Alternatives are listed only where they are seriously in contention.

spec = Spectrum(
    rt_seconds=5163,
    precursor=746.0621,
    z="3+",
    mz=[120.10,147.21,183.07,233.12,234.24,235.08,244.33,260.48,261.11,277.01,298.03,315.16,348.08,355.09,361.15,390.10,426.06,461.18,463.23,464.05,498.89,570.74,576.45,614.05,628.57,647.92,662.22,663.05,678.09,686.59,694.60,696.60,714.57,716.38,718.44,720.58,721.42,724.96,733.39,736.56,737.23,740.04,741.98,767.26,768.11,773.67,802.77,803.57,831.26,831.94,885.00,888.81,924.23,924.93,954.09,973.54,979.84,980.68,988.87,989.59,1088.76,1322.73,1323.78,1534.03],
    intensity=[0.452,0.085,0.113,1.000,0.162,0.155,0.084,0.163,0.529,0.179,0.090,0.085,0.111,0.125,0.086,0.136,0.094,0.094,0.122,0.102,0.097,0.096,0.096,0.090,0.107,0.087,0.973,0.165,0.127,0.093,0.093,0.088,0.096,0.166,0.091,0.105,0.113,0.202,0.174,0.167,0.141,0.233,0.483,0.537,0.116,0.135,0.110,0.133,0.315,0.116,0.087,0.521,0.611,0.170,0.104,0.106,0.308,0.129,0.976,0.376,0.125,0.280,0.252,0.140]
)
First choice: LFEADGAPLPHDLSPMALTLK [0.99]
Modified residues: none
Chemical formula: C102H162N24O30S
Share of listed intensity explained: 57%
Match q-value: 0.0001
Protein match: PAS domain-containing protein (BK022_19730, A0A1S1NXA1)
Location: 71-91
Protein's organism: Methylorubrum extorquens
Measured neutral mass: 2235.164 Da
Fragment annotation:
- F immonium, 120.10
- y1, 147.21
- a2, 233.12
- b2, 261.11
- y3, 361.15
- b3, 390.10
- b4, 461.18
- b5, 576.45
- y12^2+, 662.22
- y13^2+, 718.44
- p-18^3+, 740.04
- y14^2+, 767.26
- y7, 773.67
- y15^2+, 802.77
- y16^2+, 831.26
- y17^2+, 888.81
- y18^2+, 924.23
- y9, 973.54
- y19^2+ or b19^2+, 988.87
- y10, 1088.76
- y12, 1322.73
- y12 M+1, 1323.78

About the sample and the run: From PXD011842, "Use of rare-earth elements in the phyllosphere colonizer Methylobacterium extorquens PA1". organism=Methylorubrum extorquens PA1. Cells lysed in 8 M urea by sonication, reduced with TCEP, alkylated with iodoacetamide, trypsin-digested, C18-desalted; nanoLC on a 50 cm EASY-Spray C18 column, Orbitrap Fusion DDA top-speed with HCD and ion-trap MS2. Digested with trypsin. Instrument and fragmentation method: Orbitrap Fusion, HCD. Low-resolution MS/MS; allow 0.5 m/z on fragment masses.